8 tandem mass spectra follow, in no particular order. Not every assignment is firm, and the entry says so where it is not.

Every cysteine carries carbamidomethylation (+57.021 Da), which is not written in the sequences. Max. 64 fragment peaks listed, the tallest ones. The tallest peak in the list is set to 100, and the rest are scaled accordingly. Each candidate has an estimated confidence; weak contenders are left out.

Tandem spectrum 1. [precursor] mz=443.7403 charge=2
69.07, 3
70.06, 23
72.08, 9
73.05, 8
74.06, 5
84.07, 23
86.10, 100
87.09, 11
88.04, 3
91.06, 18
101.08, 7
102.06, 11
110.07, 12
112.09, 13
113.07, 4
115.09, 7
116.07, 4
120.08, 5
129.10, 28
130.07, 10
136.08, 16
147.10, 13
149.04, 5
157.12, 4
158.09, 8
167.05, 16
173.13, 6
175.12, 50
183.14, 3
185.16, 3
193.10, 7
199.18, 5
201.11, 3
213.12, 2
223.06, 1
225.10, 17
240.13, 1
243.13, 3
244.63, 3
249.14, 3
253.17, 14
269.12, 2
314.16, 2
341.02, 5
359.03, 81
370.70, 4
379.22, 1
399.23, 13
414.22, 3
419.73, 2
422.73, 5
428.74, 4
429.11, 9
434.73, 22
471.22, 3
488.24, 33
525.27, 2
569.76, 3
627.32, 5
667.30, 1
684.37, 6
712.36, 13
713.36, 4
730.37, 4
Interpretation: (ac)-SLRPSER
Probability: 30%
Marked peaks:
- immonium L/I, 86.10
- a1, 102.06
- immonium R-NH3, 112.09
- y1-NH3, 158.09
- y1, 175.12
- b4-NH3²⁺, 240.13
- b2, 243.13
- y4²⁺, 244.63
- y5-NH3²⁺, 314.16
- y6-NH3²⁺, 370.70
- y6²⁺, 379.22
- b3, 399.23
- prec-H2O²⁺, 434.73
- y4-NH3, 471.22
- y4, 488.24
- y5-NH3, 627.32
- a6, 684.37
- b6, 712.36

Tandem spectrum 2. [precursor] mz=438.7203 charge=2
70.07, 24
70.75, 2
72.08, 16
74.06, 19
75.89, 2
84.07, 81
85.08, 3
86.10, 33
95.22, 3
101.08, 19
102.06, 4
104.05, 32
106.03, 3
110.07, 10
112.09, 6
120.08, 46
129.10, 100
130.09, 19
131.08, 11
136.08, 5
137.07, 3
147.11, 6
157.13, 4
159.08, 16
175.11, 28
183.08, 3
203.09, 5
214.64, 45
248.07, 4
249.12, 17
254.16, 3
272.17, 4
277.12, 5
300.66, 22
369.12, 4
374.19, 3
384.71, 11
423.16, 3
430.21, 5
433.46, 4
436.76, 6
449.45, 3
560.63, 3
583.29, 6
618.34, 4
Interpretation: no peptide assigned

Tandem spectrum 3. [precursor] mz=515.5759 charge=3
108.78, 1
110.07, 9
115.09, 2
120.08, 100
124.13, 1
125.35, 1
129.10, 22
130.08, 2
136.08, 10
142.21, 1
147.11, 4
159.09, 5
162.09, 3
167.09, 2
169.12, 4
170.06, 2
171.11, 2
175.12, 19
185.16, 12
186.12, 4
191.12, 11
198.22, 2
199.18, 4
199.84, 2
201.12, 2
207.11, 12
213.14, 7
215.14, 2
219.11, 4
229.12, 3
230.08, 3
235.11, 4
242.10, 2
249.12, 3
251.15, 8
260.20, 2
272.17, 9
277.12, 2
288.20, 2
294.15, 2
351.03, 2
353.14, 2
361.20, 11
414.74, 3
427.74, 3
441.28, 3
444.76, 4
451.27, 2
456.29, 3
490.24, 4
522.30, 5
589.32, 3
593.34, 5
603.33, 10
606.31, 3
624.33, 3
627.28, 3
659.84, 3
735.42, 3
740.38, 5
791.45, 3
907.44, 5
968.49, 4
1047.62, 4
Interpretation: unidentified

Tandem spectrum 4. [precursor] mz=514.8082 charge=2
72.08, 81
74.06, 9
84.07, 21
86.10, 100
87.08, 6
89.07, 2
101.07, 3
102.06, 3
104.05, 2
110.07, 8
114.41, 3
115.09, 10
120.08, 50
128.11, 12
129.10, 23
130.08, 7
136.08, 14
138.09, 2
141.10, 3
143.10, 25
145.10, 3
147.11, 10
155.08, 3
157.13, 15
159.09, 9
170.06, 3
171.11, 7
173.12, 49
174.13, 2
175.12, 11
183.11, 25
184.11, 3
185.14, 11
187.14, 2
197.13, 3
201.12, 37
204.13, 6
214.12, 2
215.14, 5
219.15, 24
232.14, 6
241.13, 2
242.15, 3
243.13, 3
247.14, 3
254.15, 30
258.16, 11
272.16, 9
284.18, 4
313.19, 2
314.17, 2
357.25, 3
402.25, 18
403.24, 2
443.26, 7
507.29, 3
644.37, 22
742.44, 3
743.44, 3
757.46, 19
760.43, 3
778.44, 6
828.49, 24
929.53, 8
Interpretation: VTALELGLGR
Probability: 95%
Modified residues: none
Monoisotopic mass: 1027.6026 Da
Marked peaks:
- immonium V, 72.08
- immonium T, 74.06
- immonium L/I, 86.10
- immonium E, 102.06
- int(LG), 171.11
- y1, 175.12
- b2-H2O, 183.11
- b2-H2O+i, 184.11
- b2, 201.12
- int(LE-CO), 215.14
- y2, 232.14
- int(LE), 243.13
- b3-H2O, 254.15
- b3, 272.16
- y6-NH3²⁺, 314.17
- y4, 402.25
- y6, 644.37
- y7, 757.46
- y8, 828.49
- y9, 929.53

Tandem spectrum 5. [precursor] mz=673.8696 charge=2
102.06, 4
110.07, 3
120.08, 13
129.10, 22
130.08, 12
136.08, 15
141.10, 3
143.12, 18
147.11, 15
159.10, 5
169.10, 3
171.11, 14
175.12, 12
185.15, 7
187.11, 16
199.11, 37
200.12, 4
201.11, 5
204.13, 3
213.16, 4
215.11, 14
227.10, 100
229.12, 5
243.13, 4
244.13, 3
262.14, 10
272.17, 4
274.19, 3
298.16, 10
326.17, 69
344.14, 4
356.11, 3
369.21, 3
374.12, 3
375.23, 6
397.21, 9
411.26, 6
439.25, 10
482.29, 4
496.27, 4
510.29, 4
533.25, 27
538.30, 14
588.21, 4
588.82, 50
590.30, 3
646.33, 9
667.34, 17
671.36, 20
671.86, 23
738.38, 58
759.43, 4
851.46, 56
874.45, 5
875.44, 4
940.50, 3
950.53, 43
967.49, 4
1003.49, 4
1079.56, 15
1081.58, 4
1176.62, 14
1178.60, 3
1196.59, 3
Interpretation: not identified

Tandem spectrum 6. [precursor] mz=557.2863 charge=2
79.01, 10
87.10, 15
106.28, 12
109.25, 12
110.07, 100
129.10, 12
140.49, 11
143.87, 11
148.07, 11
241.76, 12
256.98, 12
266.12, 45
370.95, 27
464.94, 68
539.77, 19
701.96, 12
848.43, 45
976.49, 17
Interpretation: HQDSLKTER
Probability: 50%
Marked peaks:
- immonium H, 110.07
- b2, 266.12
- y7, 848.43
- y8, 976.49

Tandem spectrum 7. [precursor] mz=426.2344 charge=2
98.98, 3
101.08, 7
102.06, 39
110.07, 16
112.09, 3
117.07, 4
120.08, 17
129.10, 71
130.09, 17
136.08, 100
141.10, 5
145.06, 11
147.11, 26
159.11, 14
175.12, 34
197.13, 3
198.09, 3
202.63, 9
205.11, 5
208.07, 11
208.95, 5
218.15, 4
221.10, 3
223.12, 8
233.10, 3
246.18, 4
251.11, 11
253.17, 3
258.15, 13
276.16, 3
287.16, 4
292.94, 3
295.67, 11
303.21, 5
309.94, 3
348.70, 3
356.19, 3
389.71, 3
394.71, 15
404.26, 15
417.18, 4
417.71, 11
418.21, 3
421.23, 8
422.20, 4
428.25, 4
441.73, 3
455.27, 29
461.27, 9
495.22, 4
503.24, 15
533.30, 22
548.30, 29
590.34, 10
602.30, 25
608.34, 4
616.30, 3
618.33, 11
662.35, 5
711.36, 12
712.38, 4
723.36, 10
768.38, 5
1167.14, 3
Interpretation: KDYNLAK
Probability: 65%
Marked peaks:
- y1-H2O, 129.10
- y1-NH3, 130.09
- immonium Y, 136.08
- y1, 147.11
- y2, 218.15
- y4-NH3, 428.25
- y5, 608.34
- b5-H2O, 616.30
- y6, 723.36

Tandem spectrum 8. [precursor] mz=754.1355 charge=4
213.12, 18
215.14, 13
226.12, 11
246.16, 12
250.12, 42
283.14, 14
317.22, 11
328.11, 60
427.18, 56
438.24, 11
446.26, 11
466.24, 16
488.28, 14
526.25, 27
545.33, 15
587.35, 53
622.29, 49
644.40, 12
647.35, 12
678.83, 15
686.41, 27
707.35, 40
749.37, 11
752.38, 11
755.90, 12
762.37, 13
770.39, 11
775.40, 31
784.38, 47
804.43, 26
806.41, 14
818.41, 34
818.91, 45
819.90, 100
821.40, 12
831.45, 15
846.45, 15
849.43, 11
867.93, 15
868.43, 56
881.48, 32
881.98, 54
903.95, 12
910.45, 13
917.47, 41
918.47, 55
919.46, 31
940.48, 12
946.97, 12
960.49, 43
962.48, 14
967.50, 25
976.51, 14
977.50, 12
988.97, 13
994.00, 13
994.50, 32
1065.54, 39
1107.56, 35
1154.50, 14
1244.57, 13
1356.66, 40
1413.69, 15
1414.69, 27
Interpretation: unidentified

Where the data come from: The sample derives from Musa AAB Group. Sample conditions: material: fruit pulp; extract: phenol extraction, ammonium acetate precipitation, tryptic digest. Digestion was done with trypsin. The peptides were measured on Q Exactive.